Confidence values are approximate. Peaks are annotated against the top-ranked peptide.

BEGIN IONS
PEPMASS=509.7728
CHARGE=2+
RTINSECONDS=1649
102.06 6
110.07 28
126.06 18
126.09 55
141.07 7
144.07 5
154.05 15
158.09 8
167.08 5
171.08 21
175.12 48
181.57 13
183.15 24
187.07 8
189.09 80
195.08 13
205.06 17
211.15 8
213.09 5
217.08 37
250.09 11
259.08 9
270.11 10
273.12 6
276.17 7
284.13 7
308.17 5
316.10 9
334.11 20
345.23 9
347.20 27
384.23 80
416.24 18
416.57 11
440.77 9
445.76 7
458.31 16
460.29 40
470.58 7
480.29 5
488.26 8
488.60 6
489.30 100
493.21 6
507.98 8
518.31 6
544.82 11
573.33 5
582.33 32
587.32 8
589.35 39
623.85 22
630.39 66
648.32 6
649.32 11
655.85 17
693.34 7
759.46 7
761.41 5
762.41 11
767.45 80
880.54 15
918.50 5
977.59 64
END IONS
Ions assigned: 126.09 -> immonium K(ac)-NH3; 158.09 -> y_1-NH3; 175.12 -> y_1; 345.23 -> y_2; 458.31 -> y_3; 589.35 -> y_4; 759.46 -> y_5
Ranking:
  DGSK[Acetyl]MLK[Acetyl]R | possible
Observed mass: 1017.531 Da

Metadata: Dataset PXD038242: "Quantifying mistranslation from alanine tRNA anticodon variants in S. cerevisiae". The sample under study is from Saccharomyces cerevisiae. Bead-beating lysis, reduction/alkylation, LysC digestion (or Sulfo-NHS acetylation plus trypsin for Lys variants), C18 stage-tip desalting; C18 nanoLC 95-min gradient, Orbitrap Eclipse data-dependent HCD MS/MS. Sample details: material: cells; medium: medium lacking leucine and uracil. Cleaved with trypsin. The instrument in this experiment was Orbitrap Eclipse; ions were fragmented by HCD.